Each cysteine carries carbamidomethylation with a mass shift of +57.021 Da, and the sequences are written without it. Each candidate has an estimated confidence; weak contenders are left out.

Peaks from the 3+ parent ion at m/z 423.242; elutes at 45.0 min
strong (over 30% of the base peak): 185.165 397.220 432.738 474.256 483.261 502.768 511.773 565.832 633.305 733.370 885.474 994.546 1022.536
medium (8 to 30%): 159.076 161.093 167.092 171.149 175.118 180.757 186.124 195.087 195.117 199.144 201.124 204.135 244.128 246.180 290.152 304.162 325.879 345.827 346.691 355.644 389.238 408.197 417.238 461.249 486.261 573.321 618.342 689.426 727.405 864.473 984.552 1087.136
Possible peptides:
- HGIRDITATGVK [confident, 99%]
Mods: none
Molecular formula: C54H94N18O17
Calculated monoisotopic mass: 1266.7044 Da
Cleavages seen: 8 of 11
Protein match: DUF505 domain-containing protein (aq_752, O66955)
Location: 431-442
Organism: Aquifex aeolicus
Peak assignments: 159.08 is int. TG | 167.09 is a2 | 195.09 is b2 | 246.18 is y2 | 290.15 is b5++ | 346.69 is b6++ | 397.22 is b7++ | 417.24 is precursor-H2O+++ | 432.74 is b8++ | 474.26 is b9-H2O++ | 483.26 is b9++ | 502.77 is b10-H2O++ | 511.77 is b10++ | 565.83 is y11++ | 689.43 is y7 | 864.47 is b8 | 994.55 is a10 | 1022.54 is b10

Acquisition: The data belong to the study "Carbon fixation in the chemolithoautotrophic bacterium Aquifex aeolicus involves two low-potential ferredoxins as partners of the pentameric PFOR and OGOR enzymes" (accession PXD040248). The sample was sourced from Aquifex aeolicus. Sample details: strain: VF5; material: cells; medium: SME mineral medium with H2/CO2 and thiosulfate; time: late exponential phase; extract: soluble fraction. Protease used: trypsin. Instrument used: Q Exactive. Fragmentation used: HCD.